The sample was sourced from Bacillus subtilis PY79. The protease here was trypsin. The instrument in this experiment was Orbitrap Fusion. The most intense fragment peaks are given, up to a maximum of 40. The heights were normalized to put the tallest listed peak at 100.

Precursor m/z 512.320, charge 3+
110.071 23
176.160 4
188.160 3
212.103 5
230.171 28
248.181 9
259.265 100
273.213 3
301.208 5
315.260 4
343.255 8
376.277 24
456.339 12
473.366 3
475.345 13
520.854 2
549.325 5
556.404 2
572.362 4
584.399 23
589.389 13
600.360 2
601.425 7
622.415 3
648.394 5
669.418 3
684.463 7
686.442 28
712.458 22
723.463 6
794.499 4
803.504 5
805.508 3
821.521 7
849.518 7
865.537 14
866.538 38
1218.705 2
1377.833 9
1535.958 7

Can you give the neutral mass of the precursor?
That works out to 1533.938 Da: (m/z − 1.00728) × 3.

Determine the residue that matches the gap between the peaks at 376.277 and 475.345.
The spacing comes out at 99.068. That corresponds to valine (V), residue mass 99.068.

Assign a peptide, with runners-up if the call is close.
{"[TMT6plex]-LLQQHPNVK[TMT6plex]": "99%"}

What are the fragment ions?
{"intact tag": 230.171, "y4": 686.442, "y1": 376.277, "b3": 584.399, "immonium H": 110.071, "b4": 712.458, "y3": 589.389, "y2": 475.345, "b2": 456.339, "b1": 343.255, "a4": 684.463, "a5": 821.521, "b5": 849.518, "a1": 315.260, "y3-NH3": 572.362, "y4-NH3": 669.418, "a3": 556.404}

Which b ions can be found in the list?
b1, b2, b3, b4 and b5.

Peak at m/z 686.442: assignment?
Assignment for m/z 686.442: y4, i.e. the last 4 residues (PNVK), charge 1+.

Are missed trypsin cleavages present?
No missed cleavages.